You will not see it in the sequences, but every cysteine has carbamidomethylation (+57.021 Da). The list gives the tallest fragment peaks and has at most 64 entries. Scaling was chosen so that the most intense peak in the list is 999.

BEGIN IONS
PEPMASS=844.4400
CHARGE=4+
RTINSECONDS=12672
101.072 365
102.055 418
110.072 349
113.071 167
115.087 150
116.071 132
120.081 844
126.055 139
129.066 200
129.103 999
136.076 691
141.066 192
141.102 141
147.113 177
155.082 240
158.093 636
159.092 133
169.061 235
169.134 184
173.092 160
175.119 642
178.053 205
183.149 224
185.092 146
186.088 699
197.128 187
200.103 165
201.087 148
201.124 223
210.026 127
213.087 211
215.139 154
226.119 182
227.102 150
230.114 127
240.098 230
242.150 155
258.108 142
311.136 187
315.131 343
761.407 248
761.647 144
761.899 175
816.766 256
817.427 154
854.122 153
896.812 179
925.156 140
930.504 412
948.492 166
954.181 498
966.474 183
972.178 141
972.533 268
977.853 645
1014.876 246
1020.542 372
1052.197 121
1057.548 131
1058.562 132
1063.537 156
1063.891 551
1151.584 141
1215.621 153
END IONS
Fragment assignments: b(2) at 186.088 | Y immonium at 136.076 | y(24)³⁺ at 977.853 | y(1) at 175.119 | a(2) at 158.093 | y(23)³⁺ at 954.181 | E immonium at 102.055 | y(22)³⁺ at 930.504 | y(25)³⁺ at 1020.542 | Q immonium at 101.072 | b(3) at 315.131 | y(11)²⁺ at 761.407 | b(2)-NH3 at 169.061 | y(21)³⁺ at 896.812 | y(20)³⁺ at 854.122 | y(19)-NH3²⁺ at 1215.621 | y(18)-NH3²⁺ at 1151.584 | W immonium at 159.092
Possible sequences:
* NAEQAATQLKVQLQEAERRWEEVQSYIR with an M+1 precursor | 90%
Chemical formula: C145H233N45O48 | Bonds covered: 9 of 27 | Protein match: Kinectin (KTN1, Q86UP2) | Location: 478-505 | Protein's organism: Homo sapiens | Precursor neutral mass: 3373.731 Da (M+1 peak) | Residues the ladder does not order: N1-A2, L9-E17, R18-I27

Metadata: The sample under study is from Homo sapiens. Conditions of this sample: material: peripheral blood mononuclear cells; treatment: inflammatory stimulation; extract: nuclear proteins; method: Q Exactive LC-MS/MS. The digestion used trypsin. Frag. method: HCD.